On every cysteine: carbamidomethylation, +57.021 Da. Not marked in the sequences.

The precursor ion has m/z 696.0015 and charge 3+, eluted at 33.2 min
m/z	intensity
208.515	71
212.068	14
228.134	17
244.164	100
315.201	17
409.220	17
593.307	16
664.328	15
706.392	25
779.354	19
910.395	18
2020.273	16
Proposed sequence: SPHTGIILNNEMDDFSAPK
ID confidence: 90%
PTMs: none
Share of listed intensity explained: 71%
Cleavages seen: 7 of 18
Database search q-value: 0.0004
Protein: Scol-GGT (A0A646QER6)
Residues: 412-430
Precursor neutral mass: 2084.983 Da
Ion assignments: LN internal at 228.134 | y2 at 244.164 | y3 at 315.201 | HTGI internal at 409.220 | b6 at 593.307 | y6 at 664.328 | b7 at 706.392 | y7 at 779.354 | y8 at 910.395

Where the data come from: Species sampled: Hemiscolopendra marginata. The sample: material: whole venom; treatment: spiked with E. coli protein standards. Protein cleavage by trypsin. Mass spectrometer used: Q Exactive.